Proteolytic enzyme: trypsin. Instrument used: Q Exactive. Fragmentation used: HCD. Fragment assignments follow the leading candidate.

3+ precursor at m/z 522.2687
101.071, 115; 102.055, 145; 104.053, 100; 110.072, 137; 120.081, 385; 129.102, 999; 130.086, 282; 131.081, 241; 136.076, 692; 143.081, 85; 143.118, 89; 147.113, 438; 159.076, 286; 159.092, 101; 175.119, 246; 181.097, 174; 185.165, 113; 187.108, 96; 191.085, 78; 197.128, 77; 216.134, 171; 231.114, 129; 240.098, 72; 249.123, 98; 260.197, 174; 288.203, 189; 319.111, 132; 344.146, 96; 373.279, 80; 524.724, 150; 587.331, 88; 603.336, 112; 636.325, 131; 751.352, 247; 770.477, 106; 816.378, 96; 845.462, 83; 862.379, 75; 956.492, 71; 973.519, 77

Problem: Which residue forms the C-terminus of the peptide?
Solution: K, lysine.

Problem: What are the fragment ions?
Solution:
- 147.113: y1 +K
- 260.197: y2 +L
- 373.279: y3 +I
- 603.336: y5 +DD
- 845.462: y7 +EL
- 973.519: y8 +Q
- 159.076: b2 +TG
- 129.102: y1-H2O
- 130.086: y1-NH3
- 956.492: y8-NH3
- 131.081: a2
- 344.146: internal-LDD
- 101.071: imm Q
- 102.055: imm E
- 104.053: imm M

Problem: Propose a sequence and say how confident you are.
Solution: TGSMSKQELDDILK (confidence 99%)

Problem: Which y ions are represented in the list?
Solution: y1, y2, y3, y5, y7 and y8.

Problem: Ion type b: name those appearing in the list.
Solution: b2.

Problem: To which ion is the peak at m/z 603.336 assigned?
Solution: m/z 603.336 corresponds to y5, i.e. the last 5 residues (DDILK), charge 1+.

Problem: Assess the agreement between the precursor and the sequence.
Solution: Since the calculated m/z is 522.2678, the error works out to +1.8 ppm.